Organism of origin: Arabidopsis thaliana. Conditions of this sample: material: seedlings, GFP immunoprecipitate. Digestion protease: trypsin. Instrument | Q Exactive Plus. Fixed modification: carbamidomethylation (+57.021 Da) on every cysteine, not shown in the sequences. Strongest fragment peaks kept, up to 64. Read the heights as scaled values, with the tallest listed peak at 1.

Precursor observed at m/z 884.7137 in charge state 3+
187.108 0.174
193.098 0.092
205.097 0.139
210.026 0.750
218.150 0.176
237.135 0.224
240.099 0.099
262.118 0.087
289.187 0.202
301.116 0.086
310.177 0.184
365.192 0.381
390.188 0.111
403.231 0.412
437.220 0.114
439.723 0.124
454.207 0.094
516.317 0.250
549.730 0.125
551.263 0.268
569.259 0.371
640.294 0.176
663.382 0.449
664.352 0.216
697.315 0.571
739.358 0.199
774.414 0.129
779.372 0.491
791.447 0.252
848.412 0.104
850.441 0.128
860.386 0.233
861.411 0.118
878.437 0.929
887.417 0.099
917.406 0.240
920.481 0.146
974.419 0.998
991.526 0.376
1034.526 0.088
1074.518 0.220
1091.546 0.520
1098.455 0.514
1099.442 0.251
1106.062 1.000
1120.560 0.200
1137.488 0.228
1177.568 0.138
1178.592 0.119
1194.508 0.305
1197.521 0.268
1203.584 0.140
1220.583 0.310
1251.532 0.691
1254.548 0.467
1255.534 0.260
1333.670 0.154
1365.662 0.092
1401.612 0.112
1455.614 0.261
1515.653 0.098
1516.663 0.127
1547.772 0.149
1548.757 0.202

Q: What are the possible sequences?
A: VHQPNYEDDVGFGGYGGYGAGSDYK
Posterior probability: 0.99
Alternatives: n/a

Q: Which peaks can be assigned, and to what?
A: [(237.135, "b2+"), (262.118, "internal GFG"), (310.177, "y2+"), (365.192, "b3+"), (549.730, "b9++"), (569.259, "y5+"), (640.294, "y6+"), (697.315, "y7+"), (739.358, "b6+"), (860.386, "y8+"), (917.406, "y9+"), (974.419, "y10+"), (1098.455, "b9+"), (1137.488, "y11+"), (1194.508, "y12+"), (1197.521, "b10+"), (1251.532, "y13+"), (1254.548, "b11+"), (1401.612, "b12+"), (1455.614, "y15+"), (1515.653, "b14+"), (1516.663, "b14+ isotope")]

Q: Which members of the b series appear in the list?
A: b2, b3, b6, b9, b10, b11, b12 and b14.